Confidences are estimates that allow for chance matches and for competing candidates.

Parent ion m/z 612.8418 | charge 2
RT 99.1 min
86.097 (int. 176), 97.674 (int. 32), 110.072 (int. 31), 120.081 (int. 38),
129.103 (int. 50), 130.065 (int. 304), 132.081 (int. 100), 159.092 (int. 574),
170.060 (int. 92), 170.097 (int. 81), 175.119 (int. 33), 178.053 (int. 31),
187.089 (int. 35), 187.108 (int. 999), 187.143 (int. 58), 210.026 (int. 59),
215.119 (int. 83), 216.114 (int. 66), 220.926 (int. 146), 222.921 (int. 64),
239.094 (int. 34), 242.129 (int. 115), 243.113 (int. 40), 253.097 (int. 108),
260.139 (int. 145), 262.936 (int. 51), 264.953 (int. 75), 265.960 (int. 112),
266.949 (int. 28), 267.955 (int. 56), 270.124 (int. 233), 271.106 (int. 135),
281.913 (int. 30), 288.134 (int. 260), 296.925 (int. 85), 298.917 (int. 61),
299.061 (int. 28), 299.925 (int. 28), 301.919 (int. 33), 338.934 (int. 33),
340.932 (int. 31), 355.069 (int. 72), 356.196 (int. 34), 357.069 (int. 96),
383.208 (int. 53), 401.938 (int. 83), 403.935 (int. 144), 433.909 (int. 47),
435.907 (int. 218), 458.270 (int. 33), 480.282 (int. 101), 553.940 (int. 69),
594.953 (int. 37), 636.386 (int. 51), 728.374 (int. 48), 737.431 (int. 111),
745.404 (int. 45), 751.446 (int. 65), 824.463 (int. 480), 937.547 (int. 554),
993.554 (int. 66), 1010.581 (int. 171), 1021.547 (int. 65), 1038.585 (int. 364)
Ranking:
1. WTISTRPPVPA 99%
Theoretical neutral mass: 1223.6663 Da
Precursor error: +2.3 ppm
Bonds covered: 6 of 10
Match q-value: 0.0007
Protein's organism: Leishmania tarentolae
Measured neutral mass: 1223.669 Da
Assigned peaks: imm L/I (86.10); imm W (159.09); y2+ (187.11); a2+ (260.14); b2-H2O+ (270.12); b2+ (288.13); b3-H2O+ (383.21); int(ISTR) (458.27); y5+ (480.28); y6+ (636.39); b6-NH3+ (728.37); y7+ (737.43); b6+ (745.40); y8+ (824.46); y9+ (937.55); b9-NH3+ (1021.55)

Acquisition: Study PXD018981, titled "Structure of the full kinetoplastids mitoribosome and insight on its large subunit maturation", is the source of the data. Species listed for the study: Leishmania tarentolae and Trypanosoma cruzi cruzi. Protease used: trypsin. Acquired on Q Exactive with HCD.